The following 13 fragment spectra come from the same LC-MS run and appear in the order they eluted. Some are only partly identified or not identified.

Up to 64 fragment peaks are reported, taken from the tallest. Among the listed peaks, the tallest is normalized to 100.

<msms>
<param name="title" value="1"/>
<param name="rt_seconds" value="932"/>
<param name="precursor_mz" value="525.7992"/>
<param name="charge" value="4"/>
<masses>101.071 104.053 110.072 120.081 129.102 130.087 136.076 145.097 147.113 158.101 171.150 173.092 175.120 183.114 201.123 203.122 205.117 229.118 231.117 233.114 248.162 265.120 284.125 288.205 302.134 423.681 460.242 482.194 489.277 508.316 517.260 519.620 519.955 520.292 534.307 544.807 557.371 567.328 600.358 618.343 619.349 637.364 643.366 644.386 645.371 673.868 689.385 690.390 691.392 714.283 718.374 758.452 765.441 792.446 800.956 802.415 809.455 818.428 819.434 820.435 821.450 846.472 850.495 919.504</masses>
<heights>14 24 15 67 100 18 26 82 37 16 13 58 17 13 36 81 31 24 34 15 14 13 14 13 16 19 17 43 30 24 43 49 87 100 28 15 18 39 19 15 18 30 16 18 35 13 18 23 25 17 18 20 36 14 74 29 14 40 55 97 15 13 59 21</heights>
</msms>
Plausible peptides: {"TAEVVANAEKIKKGANEVTK": 0.90}
Matched intensity: 33%; Protein's organism: Methanococcus maripaludis; Observed mass: 2099.168 Da; Residues the ladder does not order: T1-A2, N7-K12, G14-V18
Identified fragments:
ion	m/z
y1-18	129.102
a2	145.097
y15^2+	800.956
y16^2+	850.495
b2	173.092
y16^3+	567.328
y1	147.113
y14^2+	765.441
y15^3+	534.307
y17^3+	600.358
b12-17^2+	619.349
y1-17	130.087
y7	718.374
y18^3+	643.366
b3	302.134
b18^3+	618.343
b3-18	284.125
y2	248.162
y15-17^2+	792.446
y8	846.472

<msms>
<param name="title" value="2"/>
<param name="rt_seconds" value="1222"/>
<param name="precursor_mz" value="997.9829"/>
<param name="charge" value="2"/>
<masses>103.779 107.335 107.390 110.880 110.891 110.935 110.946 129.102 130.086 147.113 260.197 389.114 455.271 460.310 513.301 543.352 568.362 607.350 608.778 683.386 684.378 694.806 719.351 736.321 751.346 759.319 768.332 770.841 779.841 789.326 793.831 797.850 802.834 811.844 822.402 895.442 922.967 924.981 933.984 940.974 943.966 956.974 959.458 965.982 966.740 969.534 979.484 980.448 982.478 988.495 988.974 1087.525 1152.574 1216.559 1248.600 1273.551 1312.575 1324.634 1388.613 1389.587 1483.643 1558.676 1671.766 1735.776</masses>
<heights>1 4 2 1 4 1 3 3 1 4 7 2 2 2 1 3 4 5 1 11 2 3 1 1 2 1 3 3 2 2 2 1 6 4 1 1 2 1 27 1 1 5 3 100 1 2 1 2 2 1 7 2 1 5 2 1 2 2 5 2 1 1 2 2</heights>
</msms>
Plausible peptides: {"RGQILDM(+15.99)EQEGDM(+15.99)SIIK": 0.99}
Matched intensity: 68%; Protein's organism: Methanococcus maripaludis; Observed mass: 1993.951 Da; Residues the ladder does not order: R1-I4, M7-E8, G11-D12
Identified fragments:
ion	m/z
prec-64^2+	965.982
b6	683.386
prec-18^2+	988.974
y2	260.197
b14-18^2+	802.834
b12	1388.613
b10	1216.559
y5	607.350
b5	568.362
y1	147.113
b14^2+	811.844
y1-18	129.102
b12^2+	694.806
y13^2+	770.841
b13^2+	768.332
y5-64	543.352
b8	959.458
b4	455.271
y11	1312.575
b15	1735.776
y4	460.310
b15-64	1671.766
b9	1087.525
y1-17	130.086
b14-64	1558.676
b13-18^2+	759.319
b10^2+	608.778

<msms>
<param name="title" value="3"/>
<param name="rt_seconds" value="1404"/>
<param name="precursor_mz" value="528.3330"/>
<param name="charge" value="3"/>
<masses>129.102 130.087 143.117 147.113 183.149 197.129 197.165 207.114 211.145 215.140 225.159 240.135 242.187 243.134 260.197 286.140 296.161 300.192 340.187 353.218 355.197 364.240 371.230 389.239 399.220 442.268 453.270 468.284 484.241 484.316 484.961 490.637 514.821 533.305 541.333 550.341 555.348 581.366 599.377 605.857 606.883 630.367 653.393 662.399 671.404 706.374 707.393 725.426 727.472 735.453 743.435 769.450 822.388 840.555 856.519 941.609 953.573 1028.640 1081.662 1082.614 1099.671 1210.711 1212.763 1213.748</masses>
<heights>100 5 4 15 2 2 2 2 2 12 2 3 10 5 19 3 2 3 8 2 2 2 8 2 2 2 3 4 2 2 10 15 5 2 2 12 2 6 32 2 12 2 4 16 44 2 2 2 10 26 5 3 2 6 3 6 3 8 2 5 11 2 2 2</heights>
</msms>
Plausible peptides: {"IKEIASTLKPLEIK": 0.99}
Matched intensity: 89%; Protein's organism: Methanococcus maripaludis; Observed mass: 1581.977 Da; Residues the ladder does not order: none
Identified fragments:
ion	m/z
y1-18	129.102
y12^2+	671.404
y5	599.377
y13^2+	735.453
y2	260.197
b12^2+	662.399
y13^3+	490.637
y1	147.113
y10^2+	550.341
internal-TL	215.140
y11^2+	606.883
y10	1099.671
b2	242.187
y6	727.472
y9	1028.640
internal-PLE	340.187
b3	371.230
y7	840.555
y5-18	581.366
y8	941.609
y1-17	130.087
b7	743.435
internal-EI	243.134
y9^2+	514.821
internal-KPLE	468.284
b12-18^2+	653.393
internal-PLEI	453.270
b8	856.519
y5^2+	300.192
internal-PL	211.145
b10^2+	541.333
b3-18	353.218
b7-18	725.426
y6^2+	364.240
internal-TL-18	197.129
b5	555.348
internal-KEIA	442.268
y3	389.239
y11	1212.763
b2-17	225.159
b4	484.316
internal-PL-28	183.149
b10	1081.662

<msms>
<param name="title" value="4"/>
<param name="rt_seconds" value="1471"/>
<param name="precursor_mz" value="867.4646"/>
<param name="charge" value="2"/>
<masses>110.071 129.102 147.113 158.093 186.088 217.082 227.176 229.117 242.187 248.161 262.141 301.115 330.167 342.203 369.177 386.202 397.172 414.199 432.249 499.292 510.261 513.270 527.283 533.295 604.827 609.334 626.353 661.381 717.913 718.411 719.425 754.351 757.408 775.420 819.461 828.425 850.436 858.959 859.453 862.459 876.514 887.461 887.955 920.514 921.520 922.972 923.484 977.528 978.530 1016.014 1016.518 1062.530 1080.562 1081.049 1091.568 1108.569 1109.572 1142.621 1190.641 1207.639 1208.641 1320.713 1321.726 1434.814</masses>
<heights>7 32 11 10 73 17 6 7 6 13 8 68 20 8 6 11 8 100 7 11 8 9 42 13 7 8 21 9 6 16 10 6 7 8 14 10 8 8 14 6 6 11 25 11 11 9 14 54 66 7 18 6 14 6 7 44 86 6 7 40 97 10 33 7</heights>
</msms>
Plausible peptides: {"NADLIVMGTTGKTGLDK": 0.99}
Matched intensity: 58%; Protein's organism: Methanococcus maripaludis; Observed mass: 1732.915 Da; Residues the ladder does not order: N1-A2, G11-K12, G14-L15
Identified fragments:
ion	m/z
b4	414.199
b2	186.088
b3	301.115
y10 isotope	978.530
y10	977.528
y11	1108.569
b5	527.283
y12	1207.639
y1-18	129.102
b6	626.353
b10	1016.518
y7	718.411
y8	819.461
y5	533.295
y9 isotope	921.520
a4	386.202
y9	920.514
a5	499.292
y1	147.113
a2	158.093
y13	1320.713
y2	262.141
b4-17	397.172
internal-DLI	342.203
b5-17	510.261
internal-DL	229.117
y4	432.249
internal-LI	227.176

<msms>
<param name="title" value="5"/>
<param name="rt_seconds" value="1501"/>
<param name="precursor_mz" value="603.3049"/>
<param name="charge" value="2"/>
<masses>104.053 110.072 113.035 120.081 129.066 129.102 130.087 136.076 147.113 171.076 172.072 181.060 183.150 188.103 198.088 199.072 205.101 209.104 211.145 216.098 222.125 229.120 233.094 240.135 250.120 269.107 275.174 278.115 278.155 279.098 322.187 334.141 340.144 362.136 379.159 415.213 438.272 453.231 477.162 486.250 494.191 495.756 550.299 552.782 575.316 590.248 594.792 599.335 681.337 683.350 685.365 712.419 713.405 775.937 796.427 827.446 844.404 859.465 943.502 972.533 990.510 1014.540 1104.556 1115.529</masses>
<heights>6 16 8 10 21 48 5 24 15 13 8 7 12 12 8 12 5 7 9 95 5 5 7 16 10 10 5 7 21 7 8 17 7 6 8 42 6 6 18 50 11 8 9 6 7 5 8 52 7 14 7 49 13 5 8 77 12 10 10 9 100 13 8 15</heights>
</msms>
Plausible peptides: {"TNYDLLAHMK": 0.99}
Matched intensity: 73%; Protein's organism: Methanococcus maripaludis; Observed mass: 1204.595 Da; Residues the ladder does not order: none
Identified fragments:
ion	m/z
y8	990.510
b2	216.098
y7	827.446
y5	599.335
y4	486.250
y6	712.419
y1-18	129.102
y3	415.213
imm(Y)	136.076
y2	278.155
b4-17	477.162
imm(H)	110.072
y1	147.113
a2	188.103
b2-17	199.072
b4	494.191
internal-NY-28	250.120
internal-HM	269.107
y8^2+	495.756
internal-LAH	322.187
prec-17^2+	594.792
b3	379.159
y9	1104.556
b2-18	198.088
internal-YD	279.098
internal-AH	209.104
internal-NY	278.115
internal-AHM	340.144
y9^2+	552.782
imm(M)	104.053
b3-17	362.136
internal-LAHM	453.231
y1-17	130.087
internal-DL	229.120
b5-17	590.248

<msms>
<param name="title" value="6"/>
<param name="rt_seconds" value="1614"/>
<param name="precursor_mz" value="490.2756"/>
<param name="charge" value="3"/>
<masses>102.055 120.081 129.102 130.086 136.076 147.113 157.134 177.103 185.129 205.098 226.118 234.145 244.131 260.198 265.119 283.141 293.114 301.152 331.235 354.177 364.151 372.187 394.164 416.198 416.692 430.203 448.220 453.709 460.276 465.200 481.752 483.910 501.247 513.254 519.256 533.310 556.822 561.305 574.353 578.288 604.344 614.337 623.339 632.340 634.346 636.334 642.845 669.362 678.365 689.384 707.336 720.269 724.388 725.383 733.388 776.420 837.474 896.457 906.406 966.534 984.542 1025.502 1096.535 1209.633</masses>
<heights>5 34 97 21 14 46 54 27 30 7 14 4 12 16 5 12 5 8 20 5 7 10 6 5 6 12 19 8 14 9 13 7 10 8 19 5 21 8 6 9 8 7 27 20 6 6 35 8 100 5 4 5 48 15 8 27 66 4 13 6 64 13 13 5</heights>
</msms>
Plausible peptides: {"IAGDKFLTYEAIK": 0.99}
Matched intensity: 73%; Protein's organism: Methanococcus maripaludis; Observed mass: 1467.805 Da; Residues the ladder does not order: none
Identified fragments:
ion	m/z
y12^2+	678.365
y1-18	129.102
y7	837.474
y8	984.542
a2	157.134
y6	724.388
y1	147.113
y11^2+	642.845
imm(F)	120.081
b2	185.129
y5	623.339
y9^2+	556.822
y1-17	130.086
y3	331.235
b6	632.340
internal-GDKF	448.220
y2	260.198
imm(Y)	136.076
y4	460.276
internal-DK	244.131
internal-AGDK	372.187
internal-TYEA	465.200
y12-18^2+	669.362
internal-GDK	301.152
a6	604.344
internal-YEA	364.151
y10^2+	614.337
y8-18	966.534
internal-TYE	394.164
imm(E)	102.055
internal-YE	293.114
internal-TY	265.119

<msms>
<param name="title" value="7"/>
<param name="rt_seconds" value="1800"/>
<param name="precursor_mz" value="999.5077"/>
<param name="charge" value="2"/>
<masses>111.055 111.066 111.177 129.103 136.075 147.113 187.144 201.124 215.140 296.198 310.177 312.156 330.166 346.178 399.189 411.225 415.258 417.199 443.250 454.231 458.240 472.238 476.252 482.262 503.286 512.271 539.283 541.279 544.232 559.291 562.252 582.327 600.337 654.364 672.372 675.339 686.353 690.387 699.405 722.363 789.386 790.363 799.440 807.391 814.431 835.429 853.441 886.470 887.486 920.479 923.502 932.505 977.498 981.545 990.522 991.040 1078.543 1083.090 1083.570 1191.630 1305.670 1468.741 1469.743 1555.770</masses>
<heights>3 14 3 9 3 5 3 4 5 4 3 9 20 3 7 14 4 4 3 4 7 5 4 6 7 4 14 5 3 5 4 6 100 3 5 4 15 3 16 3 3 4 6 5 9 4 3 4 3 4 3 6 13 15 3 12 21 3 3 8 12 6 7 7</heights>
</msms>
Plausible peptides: {"ITDLSYNLTYDVPPSTAK": 0.99}
Matched intensity: 61%; Protein's organism: Methanococcus maripaludis; Observed mass: 1997.001 Da; Residues the ladder does not order: I1-T2, P14-A17
Identified fragments:
ion	m/z
y6	600.337
y10	1078.543
b3	330.166
y7	699.405
y9	977.498
y12	1305.670
y1-18	129.103
y8	814.431
b3-18	312.156
y11	1191.630
y5	503.286
y13 isotope	1469.743
y14	1555.770
y6-18	582.327
y13	1468.741
b7	807.391
y1	147.113
b2	215.140
b8	920.479
internal-TDLS	417.199
a4	415.258
y2-17	201.124
b6-18	675.339
b7-17	790.363
b5-18	512.271
internal-PPSTA	454.231
a2	187.144
b4	443.250
imm(Y)	136.075
b7-18	789.386

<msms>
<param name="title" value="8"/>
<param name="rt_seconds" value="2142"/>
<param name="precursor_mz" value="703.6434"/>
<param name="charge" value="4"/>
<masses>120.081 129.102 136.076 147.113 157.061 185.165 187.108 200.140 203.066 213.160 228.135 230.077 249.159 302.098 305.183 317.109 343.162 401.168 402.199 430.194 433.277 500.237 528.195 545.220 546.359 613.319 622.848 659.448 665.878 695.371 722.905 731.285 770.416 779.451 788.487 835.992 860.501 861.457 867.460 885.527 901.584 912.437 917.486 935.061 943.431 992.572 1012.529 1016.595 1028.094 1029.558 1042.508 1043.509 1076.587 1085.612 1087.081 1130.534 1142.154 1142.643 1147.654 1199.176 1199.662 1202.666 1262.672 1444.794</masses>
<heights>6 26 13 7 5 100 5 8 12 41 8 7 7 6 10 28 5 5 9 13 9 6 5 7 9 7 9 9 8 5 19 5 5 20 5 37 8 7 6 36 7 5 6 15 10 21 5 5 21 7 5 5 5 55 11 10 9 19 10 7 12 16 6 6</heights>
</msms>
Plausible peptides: {"IVSDNLDADVVLINKGEDLEILKSAK": 0.99}
Matched intensity: 76%; Protein's organism: Methanococcus maripaludis; Observed mass: 2810.544 Da; Residues the ladder does not order: I1-V2, S3-D4, G16-E17, S24-A25
Identified fragments:
ion	m/z
a2	185.165
y20^2+	1085.612
b2	213.160
y15^2+	835.992
y16^2+	885.527
internal-SDN	317.109
y1-18	129.102
y18^2+	992.572
y19^2+	1028.094
y14^2+	779.451
y13^2+	722.905
y11	1202.666
y17^2+	935.061
internal-SDNL	430.194
internal-SD	203.066
b9	943.431
y3	305.183
y4	433.277
y5	546.359
y21^2+	1142.154
y6	659.448
y2-18	200.140
internal-NL	228.135
y12^2+	665.878
y22^2+	1199.176
y8	901.584
y1	147.113
internal-DN	230.077
y13	1444.794
internal-DAD	302.098
y7	788.487
b19^2+	1012.529
y20-18^2+	1076.587
internal-DNL	343.162
internal-VS	187.108
b10 isotope	1043.509
y9	1016.595
b10	1042.508
internal-DADV	401.168

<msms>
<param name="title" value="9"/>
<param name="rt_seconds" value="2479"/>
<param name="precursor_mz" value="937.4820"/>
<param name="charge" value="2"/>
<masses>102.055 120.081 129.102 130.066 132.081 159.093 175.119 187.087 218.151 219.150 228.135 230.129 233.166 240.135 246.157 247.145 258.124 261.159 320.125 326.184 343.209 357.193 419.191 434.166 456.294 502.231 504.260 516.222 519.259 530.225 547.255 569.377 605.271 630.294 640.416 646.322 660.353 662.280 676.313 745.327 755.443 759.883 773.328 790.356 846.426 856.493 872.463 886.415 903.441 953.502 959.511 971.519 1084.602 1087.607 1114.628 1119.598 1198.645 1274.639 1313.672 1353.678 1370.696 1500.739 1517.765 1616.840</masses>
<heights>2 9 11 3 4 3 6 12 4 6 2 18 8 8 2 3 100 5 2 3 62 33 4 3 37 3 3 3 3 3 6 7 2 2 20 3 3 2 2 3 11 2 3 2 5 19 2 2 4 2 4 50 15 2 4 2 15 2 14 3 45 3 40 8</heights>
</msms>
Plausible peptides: {"AWVFGDNIDTDAILPAR": 0.99}
Matched intensity: 83%; Protein's organism: Methanococcus maripaludis; Observed mass: 1872.949 Da; Residues the ladder does not order: A1-W2
Identified fragments:
ion	m/z
b2	258.124
y3	343.209
y9	971.519
y13	1370.696
y14	1517.765
y4	456.294
b3	357.193
y6	640.416
y8	856.493
a2	230.129
y11	1198.645
y10	1084.602
y12	1313.672
y7	755.443
imm(F)	120.081
y15	1616.840
y5	569.377
y1	175.119
internal-VF-28	219.150
b8	903.441
internal-VFGD	419.191
y3-17	326.184
internal-FGDN	434.166
y13-17	1353.678
imm(W)	159.093
b7-17	773.328
b4	504.260
internal-VF	247.145
y14-17	1500.739
b7	790.356
y9-18	953.502
b6	676.313
y2	246.157
b8-17	886.415
internal-FGD	320.125
internal-NI	228.135
Likely co-fragmented peptide: FLMDESKDVNINIGEKVSVLNAEIKLADIEAEAK [z=4] - y2 218.151, b2 261.159, y6 660.353, y8 846.426, y9 959.511, y10 1087.607

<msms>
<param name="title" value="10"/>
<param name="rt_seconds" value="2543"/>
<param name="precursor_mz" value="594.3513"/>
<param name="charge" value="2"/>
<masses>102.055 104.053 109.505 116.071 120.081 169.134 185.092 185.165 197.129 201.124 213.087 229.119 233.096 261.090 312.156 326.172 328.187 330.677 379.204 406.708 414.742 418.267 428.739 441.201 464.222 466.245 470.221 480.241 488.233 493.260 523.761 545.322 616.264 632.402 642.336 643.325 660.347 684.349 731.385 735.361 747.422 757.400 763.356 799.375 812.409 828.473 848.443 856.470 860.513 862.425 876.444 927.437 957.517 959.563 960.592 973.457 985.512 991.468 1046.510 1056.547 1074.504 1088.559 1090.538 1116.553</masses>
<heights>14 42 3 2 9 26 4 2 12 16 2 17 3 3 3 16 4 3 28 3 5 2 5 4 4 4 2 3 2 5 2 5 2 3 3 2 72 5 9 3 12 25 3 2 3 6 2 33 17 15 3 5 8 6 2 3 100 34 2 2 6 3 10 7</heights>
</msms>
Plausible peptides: {"DLVLDTLSALK": 0.90}
Matched intensity: 11%; Protein's organism: Methanococcus maripaludis; Observed mass: 1186.688 Da; Residues the ladder does not order: D1-L2, T6-L7, S8-K11
Identified fragments:
ion	m/z
b2	229.119
y8	860.513
a2	201.124
y7	747.422
y9	959.563
b3	328.187
y6	632.402
y4	418.267

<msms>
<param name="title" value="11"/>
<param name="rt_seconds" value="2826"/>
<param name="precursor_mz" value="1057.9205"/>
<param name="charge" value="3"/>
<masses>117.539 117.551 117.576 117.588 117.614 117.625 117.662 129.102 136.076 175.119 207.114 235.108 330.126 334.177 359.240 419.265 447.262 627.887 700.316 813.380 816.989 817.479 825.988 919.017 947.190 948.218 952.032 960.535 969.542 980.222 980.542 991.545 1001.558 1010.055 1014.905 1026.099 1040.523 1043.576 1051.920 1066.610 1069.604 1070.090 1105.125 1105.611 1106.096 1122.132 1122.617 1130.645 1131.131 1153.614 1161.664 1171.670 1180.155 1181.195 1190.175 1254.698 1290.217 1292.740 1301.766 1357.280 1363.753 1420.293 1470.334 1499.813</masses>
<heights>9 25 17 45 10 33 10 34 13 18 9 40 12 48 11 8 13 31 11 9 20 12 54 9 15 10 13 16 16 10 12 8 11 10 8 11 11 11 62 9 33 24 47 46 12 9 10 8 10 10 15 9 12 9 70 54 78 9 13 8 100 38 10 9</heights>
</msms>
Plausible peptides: {"EAELQEIVQLVGPDALPDRERVILEIAR": 0.90}
Matched intensity: 26%; Protein's organism: Methanococcus maripaludis; Observed mass: 3170.740 Da; Residues the ladder does not order: A2-E3, L4-E6, I7-V8, G12-D14, A15-D18, R19-E25, I26-A27
Identified fragments:
ion	m/z
prec-18^3+	1051.920
y14^2+	825.988
y10^2+	627.887
y14-18^2+	816.989
y1	175.119
y17^2+	960.535
y17-17^2+	952.032
b3	330.126
y14-17^2+	817.479
y18-17^2+	1001.558
b9	1040.523
y3	359.240
b6	700.316
b10	1153.614
y18^2+	1010.055
y20-17^2+	1122.132
y21-17^2+	1171.670
y23-17^2+	1292.740
y19^2+	1066.610
y20^2+	1130.645
y27^3+	1014.905

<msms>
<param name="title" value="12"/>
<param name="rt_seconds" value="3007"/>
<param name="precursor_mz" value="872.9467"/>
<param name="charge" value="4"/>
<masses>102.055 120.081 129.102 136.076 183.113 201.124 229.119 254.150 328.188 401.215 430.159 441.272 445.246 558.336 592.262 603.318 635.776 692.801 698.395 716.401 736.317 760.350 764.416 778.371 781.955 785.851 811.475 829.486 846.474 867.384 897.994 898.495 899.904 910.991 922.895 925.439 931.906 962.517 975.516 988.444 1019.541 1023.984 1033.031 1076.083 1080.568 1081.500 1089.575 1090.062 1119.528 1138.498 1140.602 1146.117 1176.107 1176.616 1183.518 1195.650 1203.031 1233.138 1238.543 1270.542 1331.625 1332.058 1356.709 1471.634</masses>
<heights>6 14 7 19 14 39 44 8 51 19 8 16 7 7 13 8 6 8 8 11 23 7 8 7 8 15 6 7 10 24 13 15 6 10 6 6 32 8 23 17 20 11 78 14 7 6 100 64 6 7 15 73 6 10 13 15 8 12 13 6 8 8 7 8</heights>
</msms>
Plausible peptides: {"EVYGDTIFVNAEINESLESELLKDLNMKFK": 0.50, "EVYGDTIFVNAEINESLEAELLKDLNM(+15.99)KFK": 0.40}
The fragments do not clearly separate these candidates.
Observed mass: 3487.758 Da
Identified fragments (best match):
ion	m/z
b2	229.119
a2	201.124
y17^2+	1019.541
imm(Y)	136.076
y15^2+ isotope	898.495
y19^2+	1140.602
imm(F)	120.081
y18^2+	1076.083
y15^2+	897.994
y21^2+	1233.138
y20^2+ isotope	1176.616
y16^2+	962.517
y1-18	129.102
b7	778.371
b7-18	760.350
y20^2+	1176.107
b8	925.439
a1	102.055
Likely co-fragmented peptide: VTAPAYLISVAENDAIEYVSNSPM(+15.99)ASENHPER [z=4] - y3 401.215, b6 603.318, b7 716.401, b8 829.486, y13 1471.634

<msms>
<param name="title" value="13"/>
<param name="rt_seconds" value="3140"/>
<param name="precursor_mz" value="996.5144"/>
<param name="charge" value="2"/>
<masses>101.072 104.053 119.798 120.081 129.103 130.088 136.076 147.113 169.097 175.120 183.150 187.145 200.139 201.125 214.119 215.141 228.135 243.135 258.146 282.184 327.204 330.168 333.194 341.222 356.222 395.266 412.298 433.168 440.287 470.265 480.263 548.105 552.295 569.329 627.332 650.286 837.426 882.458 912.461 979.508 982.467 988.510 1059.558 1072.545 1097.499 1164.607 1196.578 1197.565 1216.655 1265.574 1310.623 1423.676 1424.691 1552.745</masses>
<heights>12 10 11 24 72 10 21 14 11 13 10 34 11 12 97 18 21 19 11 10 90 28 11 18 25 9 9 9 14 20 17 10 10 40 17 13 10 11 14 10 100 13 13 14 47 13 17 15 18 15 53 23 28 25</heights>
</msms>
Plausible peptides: {"VNLLEINVDPEEFFWK": 0.99}
Matched intensity: 70%; Protein's organism: Methanococcus maripaludis; Observed mass: 1991.014 Da; Residues the ladder does not order: V1-N2, P10-E12
Identified fragments:
ion	m/z
y7	982.467
b2	214.119
b3	327.204
y1-18	129.103
y10	1310.623
y8	1097.499
b5	569.329
y11 isotope	1424.691
y12	1552.745
internal-LLE	356.222
imm(F)	120.081
y11	1423.676
internal-NL	228.135
internal-NLLE	470.265
internal-LE	243.135
internal-LE-28	215.141
internal-NLL	341.222
y3	480.263
y4	627.332
y9	1196.578
b4	440.287
y1	147.113
internal-PEEFF	650.286
internal-NL-28	200.139
y2	333.194
b5-17	552.295
y1-17	130.088

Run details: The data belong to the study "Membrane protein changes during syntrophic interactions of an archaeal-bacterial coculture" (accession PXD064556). Species in the dataset: Nitratidesulfovibrio vulgaris str. Hildenborough and Methanococcus maripaludis S2. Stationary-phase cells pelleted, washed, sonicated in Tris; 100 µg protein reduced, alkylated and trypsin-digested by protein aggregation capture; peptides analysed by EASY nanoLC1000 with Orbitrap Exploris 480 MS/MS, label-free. Conditions of this sample: treatment: monoculture; material: whole cells; medium: CCMA medium, anaerobic, 37 °C; time: stationary phase. Protease: trypsin. How were the spectra acquired? On Orbitrap Exploris 480, using HCD.